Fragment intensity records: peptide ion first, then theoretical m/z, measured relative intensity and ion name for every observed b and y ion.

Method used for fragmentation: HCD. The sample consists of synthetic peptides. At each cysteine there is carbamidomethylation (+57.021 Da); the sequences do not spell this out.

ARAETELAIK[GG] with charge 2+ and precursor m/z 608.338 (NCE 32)
261.156	100	y1+
374.240	41	y2+
386.203	5	b7++
421.722	3	b8++
428.225	3	b4+
445.277	8	y3+
529.273	2	b5+
558.361	1	y4+
658.315	24	b6+
771.400	30	b7+
842.437	92	b8+
955.521	57	b9+

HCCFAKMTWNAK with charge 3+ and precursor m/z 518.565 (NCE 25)
147.113	47	y1+
218.150	15	y2+
298.097	16	b2+
303.102	5	b4++
338.620	4	b5++
375.684	18	y6++
402.668	5	b6++
439.731	26	y7++
458.127	21	b3+
468.188	34	b7++
605.196	32	b4+
611.751	5	b9++
619.320	70	y5+
628.799	14	y10++
668.773	14	b10++
676.233	100	b5+
704.291	10	b11++
708.815	92	y11++
750.360	90	y6+
804.328	23	b6+
878.455	25	y7+
949.492	5	y8+

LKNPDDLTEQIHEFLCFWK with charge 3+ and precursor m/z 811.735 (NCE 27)
147.113	8	y1+
242.186	27	b2+
333.192	8	y2+
356.229	31	b3+
480.261	6	y3+
583.776	6	y8++
640.291	8	y4+
796.420	4	b7+
819.393	6	y12++
875.935	10	y13++
897.468	6	b8+
900.444	10	y6+
933.448	10	y14++
990.962	8	y15++
1026.510	4	b9+
1029.486	12	y7+
1039.488	100	y16++
1096.510	69	y17++
1166.545	17	y8+
1267.653	4	b11+
1279.629	8	y9+
1536.730	4	y11+